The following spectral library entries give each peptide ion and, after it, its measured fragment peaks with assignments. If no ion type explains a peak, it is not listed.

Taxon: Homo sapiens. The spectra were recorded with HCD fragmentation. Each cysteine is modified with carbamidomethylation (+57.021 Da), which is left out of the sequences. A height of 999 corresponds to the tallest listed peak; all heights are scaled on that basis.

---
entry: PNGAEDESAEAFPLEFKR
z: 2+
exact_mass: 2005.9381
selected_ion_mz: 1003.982
mzs: [120.081,129.066,175.120,212.104,245.078,269.127,450.287,469.204,579.325,584.236,789.467,936.538,1007.573,1136.627,1207.647,1294.681,1423.749]
intensities: [71,45,402,364,90,266,145,131,82,275,999,148,262,116,286,127,107]
assignment: ["Imm-F","int. GA","y(1)","b(2)","int. ED","b(3)","y(3)","b(5)","y(4)","b(6)","y(6)","y(7)","y(8)","y(9)","y(10)","y(11)","y(12)"]
Confidence: very strong, 99%

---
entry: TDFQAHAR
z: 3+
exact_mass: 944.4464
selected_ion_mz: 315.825
mzs: [110.073,120.082,175.120,189.089,192.113,199.073,209.105,217.082,227.631,235.109,246.158,263.105,276.136,283.148,291.662,365.196,366.194,383.218,391.167,413.705,414.200,422.710,437.231,454.256,565.289,582.316]
intensities: [94,517,187,141,86,34,86,80,54,575,231,75,127,263,69,201,40,355,52,32,46,120,54,999,241,537]
assignment: ["Imm-H","Imm-F","y(1)","a(2)","y(3) 2+","b(2)-H2O","int. AH","b(2)","y(4) 2+","int. DF-CO","y(2)","int. DF","int. FQ","y(5)-NH3 2+","y(5) 2+","y(6) 2+","y(3)-NH3","y(3)","int. DFQ","y(7)-H2O 2+","y(7)-NH3 2+","y(7) 2+","y(4)-NH3","y(4)","y(5)-NH3","y(5)"]
Confidence: very strong, 99%

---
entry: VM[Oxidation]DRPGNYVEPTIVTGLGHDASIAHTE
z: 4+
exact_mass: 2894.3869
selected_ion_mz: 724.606
mzs: [102.055,110.072,136.076,171.113,181.097,199.108,201.124,386.168,393.683,457.206,466.701,475.214,524.747,573.629,589.270,645.814,654.814,704.348,760.887,786.355,802.401,811.406,843.383,850.931,859.939,915.454,915.955,921.430,924.458,949.423,1037.462,1048.484,1177.536,1207.561,1308.605]
intensities: [179,692,862,265,281,263,337,305,282,190,180,999,168,527,223,171,381,614,221,446,191,193,167,201,764,228,281,161,234,694,202,330,453,242,228]
assignment: ["Imm-E","Imm-H","Imm-Y","int. GL","int. PT-H2O","int. PT","int. VT","y(3)","b(7) 2+","y(4)","b(8)-NH3 2+","b(8) 2+","b(9) 2+","y(17) 3+","b(10) 2+","y(13)-H2O 2+","y(13) 2+","y(14) 2+","y(15) 2+","b(7)","y(16)-H2O 2+","y(16) 2+","y(8)","y(17)-H2O 2+","y(17) 2+","y(18)-H2O 2+","y(18)-H2O 2+ 13C","a(8)","y(18) 2+","b(8)","y(10)","b(9)","b(10)","y(12)","y(13)"]
Confidence: very strong, 99%

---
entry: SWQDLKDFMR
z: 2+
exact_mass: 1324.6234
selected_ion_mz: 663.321
mzs: [101.072,120.081,159.092,175.119,244.093,246.124,274.119,405.222,453.229,517.206,517.760,518.256,526.766,568.258,619.806,654.314,696.351,809.437,924.461,1035.496,1052.523]
intensities: [469,550,170,527,150,999,728,112,447,131,262,396,277,298,151,115,372,369,668,223,593]
assignment: ["Imm-Q","Imm-F","Imm-W","y(1)","int. QD","a(2)","b(2)","y(6) 2+","y(3)","b(4)","y(8)-H2O 2+","y(8)-NH3 2+","y(8) 2+","y(4)","y(9) 2+","parent-H2O 2+","y(5)","y(6)","y(7)","y(8)-NH3","y(8)"]
Confidence: very strong, 99%

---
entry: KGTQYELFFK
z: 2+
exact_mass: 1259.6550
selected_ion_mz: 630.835
mzs: [120.081,129.103,130.087,136.076,147.113,169.097,186.123,212.104,230.114,276.171,287.170,294.182,398.203,441.250,553.264,554.334,621.830,622.326,683.375,707.336,803.396,820.424,846.441,949.481,967.491,974.508,1075.545,1096.552,1114.555,1132.570]
intensities: [522,999,259,87,439,105,137,25,25,148,16,656,33,222,25,286,103,239,95,203,38,246,231,95,554,80,131,36,305,542]
assignment: ["Imm-F","y(1)-H2O","y(1)-NH3","Imm-Y","y(1)","b(2)-NH3","b(2)","int. TQ-H2O","int. TQ","y(2)-H2O","b(3)","y(2)","b(4)-NH3","y(3)","int. YELF","y(4)","parent-H2O 2+","parent-NH3 2+","y(5)","b(6)","b(7)-NH3","b(7)","y(6)","b(8)-H2O","b(8)","y(7)","y(8)","b(9)-H2O","b(9)","y(9)"]
Confidence: very strong, 99%